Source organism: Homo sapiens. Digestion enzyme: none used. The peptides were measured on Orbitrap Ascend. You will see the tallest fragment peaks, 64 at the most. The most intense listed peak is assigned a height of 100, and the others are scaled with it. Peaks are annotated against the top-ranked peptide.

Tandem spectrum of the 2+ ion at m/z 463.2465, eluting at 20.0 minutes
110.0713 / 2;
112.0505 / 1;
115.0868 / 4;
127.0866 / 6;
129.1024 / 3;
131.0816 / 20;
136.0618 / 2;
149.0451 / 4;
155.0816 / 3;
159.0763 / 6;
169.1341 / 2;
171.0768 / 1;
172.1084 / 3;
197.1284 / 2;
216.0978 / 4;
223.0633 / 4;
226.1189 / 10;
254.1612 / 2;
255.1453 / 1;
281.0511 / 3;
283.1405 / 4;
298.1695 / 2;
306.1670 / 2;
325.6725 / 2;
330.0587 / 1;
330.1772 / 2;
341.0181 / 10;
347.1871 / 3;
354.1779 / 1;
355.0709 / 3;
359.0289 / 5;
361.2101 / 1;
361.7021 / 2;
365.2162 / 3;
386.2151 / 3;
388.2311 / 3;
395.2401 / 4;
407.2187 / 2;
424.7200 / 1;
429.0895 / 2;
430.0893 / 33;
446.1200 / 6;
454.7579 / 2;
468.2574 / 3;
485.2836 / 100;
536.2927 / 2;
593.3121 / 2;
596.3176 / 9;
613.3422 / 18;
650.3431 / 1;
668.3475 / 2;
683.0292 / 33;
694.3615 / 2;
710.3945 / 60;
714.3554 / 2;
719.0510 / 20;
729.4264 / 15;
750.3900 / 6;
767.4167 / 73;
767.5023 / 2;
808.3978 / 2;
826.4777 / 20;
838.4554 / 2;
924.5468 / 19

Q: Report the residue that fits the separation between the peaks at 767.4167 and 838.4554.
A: The observed gap, 71.0387, agrees with the residue mass of alanine (A), 71.0371.

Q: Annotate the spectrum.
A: 388.23 y3 +RNV, 485.28 y4 +P, 613.34 y5 +Q, 710.39 y6 +P, 767.42 y7 +G, 838.46 y8 +A, 159.08 b2 +SA, 216.10 b3 +G, 694.36 b7, 468.26 y4-NH3, 596.32 y5-NH3, 347.19 y6-NH3^2+, 750.39 y7-NH3, 131.08 a2, 127.09 int GP-CO, 155.08 int GP, 226.12 int PQ, 254.16 int PR, 283.14 int GPQ, 354.18 int AGPQ, 593.31 int PQPRN

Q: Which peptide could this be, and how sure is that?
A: {"SAGPQPRNV": "99%"}

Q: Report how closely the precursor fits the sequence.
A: The error is +0.8 ppm, given a calculated m/z of 463.2461.

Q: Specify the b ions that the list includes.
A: b2, b3 and b7.

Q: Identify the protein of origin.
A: Beta-taxilin (TXLNB, Q8N3L3), residues 667 to 675.